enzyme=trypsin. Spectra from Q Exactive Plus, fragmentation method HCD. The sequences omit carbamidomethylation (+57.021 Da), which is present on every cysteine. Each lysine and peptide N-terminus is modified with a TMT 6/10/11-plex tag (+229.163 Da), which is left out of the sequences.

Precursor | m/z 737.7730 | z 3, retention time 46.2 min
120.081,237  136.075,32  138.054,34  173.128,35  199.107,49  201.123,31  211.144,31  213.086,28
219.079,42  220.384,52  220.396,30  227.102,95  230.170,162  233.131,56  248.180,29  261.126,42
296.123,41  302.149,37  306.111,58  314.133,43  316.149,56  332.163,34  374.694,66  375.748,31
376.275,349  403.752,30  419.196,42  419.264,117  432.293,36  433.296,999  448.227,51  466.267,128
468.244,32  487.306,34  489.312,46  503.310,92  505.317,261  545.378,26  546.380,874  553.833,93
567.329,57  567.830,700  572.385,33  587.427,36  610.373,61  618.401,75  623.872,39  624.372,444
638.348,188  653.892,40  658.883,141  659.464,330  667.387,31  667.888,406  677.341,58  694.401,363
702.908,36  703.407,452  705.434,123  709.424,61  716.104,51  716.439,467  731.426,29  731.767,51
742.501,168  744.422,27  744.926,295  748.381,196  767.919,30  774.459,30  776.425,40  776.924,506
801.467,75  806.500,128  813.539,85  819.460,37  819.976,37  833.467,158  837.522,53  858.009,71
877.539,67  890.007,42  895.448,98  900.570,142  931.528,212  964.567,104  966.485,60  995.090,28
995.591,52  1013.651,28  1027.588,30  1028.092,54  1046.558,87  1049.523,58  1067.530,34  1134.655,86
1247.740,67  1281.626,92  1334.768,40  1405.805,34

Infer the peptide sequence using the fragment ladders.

With a charge of 3+, the precursor at m/z 737.7730 amounts to 2210.297 Da as a neutral molecule.

y ladder as read from the C-terminus, with water plus a proton (19.018) as the base:
y1 376.275: +357.257 = K(+229.16)
y2 433.296: +57.021 = G
y3 546.380: +113.084 = L/I
y4 659.464: +113.084 = L/I
y5 806.500: +147.036 = M(+15.99)
y6 877.539: +71.039 = A
y7 964.567: +87.028 = S
The last y ion falls 1246.74 short of MH+, which corresponds to residues left unassigned

b series (read from the N-terminus; start 1.007, a proton):
b1 587.427: +586.420 = K(+229.16) with the terminal +229.16
b3 837.522: +250.095 = a gap consistent with S + Y
b ion 1134.655: +297.133 = residues left unassigned
b ion 1247.740: +113.085 = L/I
b ion 1334.768: +87.028 = S
b ion 1405.805: +71.037 = A

That gives K<250.095><297.133>LSAM[Oxidation]LLGK; these steps do not settle the rest. L stands for leucine or isoleucine, which have the same mass.

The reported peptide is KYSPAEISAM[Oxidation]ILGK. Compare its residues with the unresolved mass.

The gap of 250.095 is YS, calculated 250.095.
The gap of 297.133 is PAE, calculated 297.132.
Peptide mass: 2210.295 Da (calculated).

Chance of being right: 99%
Peak identities:
- 136.075: imm Y
- 173.128: internal-IS-CO
- 201.123: internal-IS
- 219.079: internal-AM[Oxidation]
- 230.170: intact tag
- 233.131: internal-M[Oxidation]I-CO
- 261.126: internal-M[Oxidation]I
- 306.111: internal-SAM[Oxidation]
- 332.163: internal-AM[Oxidation]I
- 375.748: b2++
- 376.275: y1+
- 403.752: y5++
- 419.196: internal-ISAM[Oxidation]
- 419.264: b3++
- 433.296: y2+
- 503.310: b5++
- 546.380: y3+
- 567.830: b6++
- 587.427: b1+
- 624.372: b7++
- 658.883: b8-H2O++
- 659.464: y4+
- 667.888: b8++
- 694.401: b9-H2O++
- 703.407: b9++
- 716.439: precursor-CH4SO+++
- 731.767: precursor-H2O+++
- 742.501: y5-CH4SO+
- 767.919: b10-H2O++
- 776.924: b10++
- 806.500: y5+
- 813.539: y6-CH4SO+
- 833.467: b11++
- 837.522: b3+
- 877.539: y6+
- 890.007: b12++
- 900.570: y7-CH4SO+
- 964.567: y7+
- 1013.651: y8-CH4SO+
- 1134.655: b6+
- 1247.740: b7+
- 1334.768: b8+
- 1405.805: b9+